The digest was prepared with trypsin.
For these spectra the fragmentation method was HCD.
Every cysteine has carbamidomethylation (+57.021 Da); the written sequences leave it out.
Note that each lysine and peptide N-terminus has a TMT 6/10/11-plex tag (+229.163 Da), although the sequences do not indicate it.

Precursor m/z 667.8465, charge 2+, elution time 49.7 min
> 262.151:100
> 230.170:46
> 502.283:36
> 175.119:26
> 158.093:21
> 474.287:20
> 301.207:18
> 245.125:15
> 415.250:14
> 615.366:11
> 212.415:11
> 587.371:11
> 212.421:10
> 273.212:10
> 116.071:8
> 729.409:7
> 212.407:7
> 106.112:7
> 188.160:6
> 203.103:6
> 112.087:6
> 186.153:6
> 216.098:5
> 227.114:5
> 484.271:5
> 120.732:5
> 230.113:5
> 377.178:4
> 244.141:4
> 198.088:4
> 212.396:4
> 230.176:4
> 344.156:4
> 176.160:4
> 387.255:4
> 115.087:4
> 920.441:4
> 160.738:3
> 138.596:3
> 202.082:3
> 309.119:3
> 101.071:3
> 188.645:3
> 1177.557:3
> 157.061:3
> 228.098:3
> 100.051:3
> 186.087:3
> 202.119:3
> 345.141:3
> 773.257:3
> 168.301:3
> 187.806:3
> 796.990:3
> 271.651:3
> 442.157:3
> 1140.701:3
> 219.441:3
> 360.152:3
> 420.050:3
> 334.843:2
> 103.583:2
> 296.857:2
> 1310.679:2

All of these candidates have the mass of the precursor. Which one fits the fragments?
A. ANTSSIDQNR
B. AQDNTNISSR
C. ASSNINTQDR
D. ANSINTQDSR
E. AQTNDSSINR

ANSINTQDSR, labeled D. The b and y ions that match come to 4 for A, 3 for B, 2 for C, 9 for D and 2 for E.

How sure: secure, 99%
Fragment annotation: Imm-Q at 101.071, Imm-R-NH3 at 112.087, y1-NH3 at 158.093, y1 at 175.119, int NT-H2O at 198.088, int NS at 202.082, int TQ-CO at 202.119, int NT at 216.098, int TQ at 230.113, whole tag at 230.170, y2-H2O at 244.141, y2-NH3 at 245.125, y2 at 262.151, a1 at 273.212, b1 at 301.207, int NTQ at 344.156, int TQD at 345.141, y3-NH3 at 360.152, y3 at 377.178, a2 at 387.255, b2 at 415.250, a3 at 474.287, b3-H2O at 484.271, b3 at 502.283, a4 at 587.371, b4 at 615.366, b5 at 729.409, y8 at 920.441